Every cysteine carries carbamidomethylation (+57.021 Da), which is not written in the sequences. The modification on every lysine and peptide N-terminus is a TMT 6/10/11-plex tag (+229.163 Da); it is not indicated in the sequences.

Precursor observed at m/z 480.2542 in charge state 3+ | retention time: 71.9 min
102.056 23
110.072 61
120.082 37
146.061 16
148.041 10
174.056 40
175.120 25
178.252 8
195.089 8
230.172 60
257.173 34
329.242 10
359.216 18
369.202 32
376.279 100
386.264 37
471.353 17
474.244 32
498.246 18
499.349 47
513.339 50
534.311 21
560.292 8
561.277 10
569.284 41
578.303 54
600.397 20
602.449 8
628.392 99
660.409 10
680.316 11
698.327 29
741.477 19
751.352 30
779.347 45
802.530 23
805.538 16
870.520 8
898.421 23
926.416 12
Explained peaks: 376.279 y1; 513.339 y2; 257.173 y2^2+; 660.409 y3; 359.216 b1; 474.244 b2; 561.277 b3; 779.347 b4; 926.416 b5; 751.352 a4; 898.421 a5; 102.056 imm. E; 110.072 imm. H; 120.082 imm. F; 230.172 cleaved tag
Top hit: EDSW[Dioxidation]FHK [0.90]
Modified residues: dioxidation on W4 | Elemental formula: C60[13C]8H97N13[15N]2O19 | Matched intensity: 47% | From protein: 3-chloro-4-hydroxyphenylacetate reductive dehalogenase (cprA, P81594) | Residues: 393-399 | Species: Desulfitobacterium hafniense

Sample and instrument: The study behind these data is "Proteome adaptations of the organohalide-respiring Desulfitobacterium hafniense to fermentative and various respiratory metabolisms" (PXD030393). Sampled organism(s): Desulfitobacterium hafniense DCB-2. Experimental condition: strain: DCB-2; material: cells; extract: OFF-Gel peptide fraction; fraction: 03. Protein cleavage by trypsin. These are HCD spectra acquired on Orbitrap Fusion Lumos.